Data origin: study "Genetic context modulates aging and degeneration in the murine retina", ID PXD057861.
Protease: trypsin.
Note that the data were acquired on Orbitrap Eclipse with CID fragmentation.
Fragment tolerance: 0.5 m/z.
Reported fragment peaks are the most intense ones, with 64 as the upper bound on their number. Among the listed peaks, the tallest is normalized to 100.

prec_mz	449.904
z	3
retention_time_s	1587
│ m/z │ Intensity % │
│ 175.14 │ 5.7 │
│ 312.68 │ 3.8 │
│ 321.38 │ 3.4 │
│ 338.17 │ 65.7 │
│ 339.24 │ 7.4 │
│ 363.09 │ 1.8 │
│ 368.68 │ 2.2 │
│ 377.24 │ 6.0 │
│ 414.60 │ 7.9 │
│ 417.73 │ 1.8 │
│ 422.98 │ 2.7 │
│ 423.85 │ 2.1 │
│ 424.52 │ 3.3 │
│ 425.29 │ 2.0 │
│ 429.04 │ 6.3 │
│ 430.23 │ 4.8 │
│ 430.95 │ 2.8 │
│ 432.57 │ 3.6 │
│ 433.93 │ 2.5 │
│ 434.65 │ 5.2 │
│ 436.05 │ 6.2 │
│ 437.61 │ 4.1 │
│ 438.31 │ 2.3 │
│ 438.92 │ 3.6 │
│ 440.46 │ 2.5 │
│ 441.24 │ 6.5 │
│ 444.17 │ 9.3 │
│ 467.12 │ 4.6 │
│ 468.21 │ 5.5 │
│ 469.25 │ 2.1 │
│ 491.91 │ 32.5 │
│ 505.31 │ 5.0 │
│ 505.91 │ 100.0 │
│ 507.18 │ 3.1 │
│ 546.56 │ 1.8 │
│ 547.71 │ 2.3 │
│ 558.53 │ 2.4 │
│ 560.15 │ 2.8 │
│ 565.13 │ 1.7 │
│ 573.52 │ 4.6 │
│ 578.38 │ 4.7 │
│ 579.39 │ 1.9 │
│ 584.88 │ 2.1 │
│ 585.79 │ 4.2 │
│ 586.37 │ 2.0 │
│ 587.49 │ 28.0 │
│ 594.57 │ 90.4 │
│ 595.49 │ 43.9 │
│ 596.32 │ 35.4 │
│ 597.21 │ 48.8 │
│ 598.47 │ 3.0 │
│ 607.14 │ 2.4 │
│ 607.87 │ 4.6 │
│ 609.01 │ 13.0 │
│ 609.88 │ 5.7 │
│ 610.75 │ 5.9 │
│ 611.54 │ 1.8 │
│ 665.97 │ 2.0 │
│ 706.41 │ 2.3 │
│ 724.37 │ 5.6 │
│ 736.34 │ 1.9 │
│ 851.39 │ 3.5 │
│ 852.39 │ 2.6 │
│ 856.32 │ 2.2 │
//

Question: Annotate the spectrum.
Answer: {"y1 +R": 175.14, "y2 +Y": 338.17, "y5 +EQE": 724.37, "b1 +(tmtpro)-Y": 468.21, "b5++": 505.91, "b6++ +Y": 587.49, "p-H2O+++": 444.17, "b1 iso1": 469.25}

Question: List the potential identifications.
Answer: (tmtpro)-YREQEYR
Assignment confidence: confident, 99%

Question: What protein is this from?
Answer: Peptidyl-prolyl cis-trans isomerase G (Ppig, A2AR02), residues 592 to 598.

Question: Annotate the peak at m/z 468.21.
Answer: The ion b1 gives the peak at m/z 468.21; it corresponds to the first residue (Y), charge 1+.

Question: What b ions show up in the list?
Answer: b1, b5 and b6.

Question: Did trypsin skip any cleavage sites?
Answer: 1, C-terminal to R2.